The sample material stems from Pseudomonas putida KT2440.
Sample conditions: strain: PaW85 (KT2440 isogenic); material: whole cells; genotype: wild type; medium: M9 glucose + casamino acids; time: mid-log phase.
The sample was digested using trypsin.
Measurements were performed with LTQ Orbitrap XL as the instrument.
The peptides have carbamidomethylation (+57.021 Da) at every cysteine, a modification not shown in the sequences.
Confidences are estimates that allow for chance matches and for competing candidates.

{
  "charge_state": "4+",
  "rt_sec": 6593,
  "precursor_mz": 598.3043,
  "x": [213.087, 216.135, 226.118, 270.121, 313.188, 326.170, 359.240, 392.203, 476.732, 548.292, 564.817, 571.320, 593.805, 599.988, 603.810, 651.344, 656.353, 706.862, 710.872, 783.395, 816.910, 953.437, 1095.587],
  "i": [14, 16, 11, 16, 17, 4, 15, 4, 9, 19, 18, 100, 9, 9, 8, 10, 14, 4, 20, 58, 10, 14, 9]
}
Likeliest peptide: QWLSDKPDPVEPSKPDPDIAR (90%)
Modifications: none
Formula: C106H164N28O35
Theoretical neutral mass: 2389.1914 Da
Share of listed intensity explained: 80%
Species: Pseudomonas putida
Order not shown by the fragments: Q1-K6, P7-D8, P9-E11, P12-K14, P15-D16, P17-D18, I19-R21
Explained peaks:
213.087	internal PD
216.135	internal SK
313.188	internal PSK
326.170	internal PVE
359.240	y3
392.203	y7++
476.732	b8-H2O++
548.292	y10++
571.320	y5
593.805	precursor-H2O++++
603.810	y11-H2O++
710.872	y13++
783.395	y7
816.910	y15++
953.437	b8-NH3
1095.587	y10